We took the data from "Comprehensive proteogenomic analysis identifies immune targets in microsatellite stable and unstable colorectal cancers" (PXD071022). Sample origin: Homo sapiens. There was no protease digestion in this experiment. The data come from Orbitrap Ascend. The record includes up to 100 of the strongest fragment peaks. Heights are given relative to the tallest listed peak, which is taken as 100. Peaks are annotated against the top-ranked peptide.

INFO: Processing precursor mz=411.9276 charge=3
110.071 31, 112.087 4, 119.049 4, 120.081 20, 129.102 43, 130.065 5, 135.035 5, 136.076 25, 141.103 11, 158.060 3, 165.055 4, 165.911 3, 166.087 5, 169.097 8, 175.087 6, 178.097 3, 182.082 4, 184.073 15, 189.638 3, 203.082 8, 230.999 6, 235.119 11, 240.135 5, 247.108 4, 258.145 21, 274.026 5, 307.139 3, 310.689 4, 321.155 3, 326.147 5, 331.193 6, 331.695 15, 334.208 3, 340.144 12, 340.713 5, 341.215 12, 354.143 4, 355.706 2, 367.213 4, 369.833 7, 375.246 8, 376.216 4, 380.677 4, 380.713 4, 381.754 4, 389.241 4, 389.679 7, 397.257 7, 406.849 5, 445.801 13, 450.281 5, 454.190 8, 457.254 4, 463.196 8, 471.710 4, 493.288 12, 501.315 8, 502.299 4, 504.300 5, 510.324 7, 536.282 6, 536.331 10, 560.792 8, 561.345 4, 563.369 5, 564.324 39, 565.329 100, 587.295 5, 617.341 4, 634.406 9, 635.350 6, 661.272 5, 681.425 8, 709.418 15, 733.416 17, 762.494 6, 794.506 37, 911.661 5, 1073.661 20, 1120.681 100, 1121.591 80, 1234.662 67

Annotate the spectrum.
166.087 = y1+ | 450.281 = y3+ | 563.369 = y4+ | 634.406 = y5+ | 762.494 = y6+ | 381.754 = y6++ | 445.801 = y7++ | 510.324 = y8++ | 1120.681 = y9+ | 501.315 = y8-H2O++ | 112.087 = R-NH3 immonium | 120.081 = F immonium

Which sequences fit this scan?
ITEKKAIKRF
Confidence: 99%